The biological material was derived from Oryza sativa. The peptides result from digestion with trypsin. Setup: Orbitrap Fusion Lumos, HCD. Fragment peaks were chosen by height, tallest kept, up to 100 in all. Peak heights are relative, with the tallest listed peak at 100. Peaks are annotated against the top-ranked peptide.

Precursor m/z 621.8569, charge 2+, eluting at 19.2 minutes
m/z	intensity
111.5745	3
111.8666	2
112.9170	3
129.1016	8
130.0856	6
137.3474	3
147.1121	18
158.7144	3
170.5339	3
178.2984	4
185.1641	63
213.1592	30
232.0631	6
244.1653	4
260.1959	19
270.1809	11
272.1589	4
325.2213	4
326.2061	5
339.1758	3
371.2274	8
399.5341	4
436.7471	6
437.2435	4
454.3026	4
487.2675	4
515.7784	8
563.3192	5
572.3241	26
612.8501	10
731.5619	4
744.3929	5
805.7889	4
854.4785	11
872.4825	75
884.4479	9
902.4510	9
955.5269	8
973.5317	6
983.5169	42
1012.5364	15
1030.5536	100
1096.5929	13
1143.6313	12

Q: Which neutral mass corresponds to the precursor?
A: Applying (m/z − 1.00728) × 2 yields 1241.699 Da.

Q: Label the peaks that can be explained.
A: 147.1121 = y1 +K, 260.1959 = y2 +I, 872.4825 = y7, 436.7471 = y7²⁺, 973.5317 = y8 +T, 487.2675 = y8²⁺, 1030.5536 = y9 +G, 515.7784 = y9²⁺, 1143.6313 = y10 +L, 572.3241 = y10²⁺, 213.1592 = b2 +VL, 270.1809 = b3 +G, 371.2274 = b4 +T, 854.4785 = b8, 983.5169 = b9 +E, 1096.5929 = b10 +I, 129.1016 = y1-H2O, 130.0856 = y1-NH3, 955.5269 = y8-H2O, 1012.5364 = y9-H2O, 563.3192 = y10-H2O²⁺, 185.1641 = a2, 612.8501 = precursor-H2O²⁺, 272.1589 = internal LGT

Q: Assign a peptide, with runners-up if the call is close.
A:
#1 VLGTPTREEIK, probability 0.99

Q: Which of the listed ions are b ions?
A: b2, b3, b4, b8, b9 and b10.

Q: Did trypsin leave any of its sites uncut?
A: 1 altogether: after R7.

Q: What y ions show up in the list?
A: y1, y2, y7, y8, y9 and y10.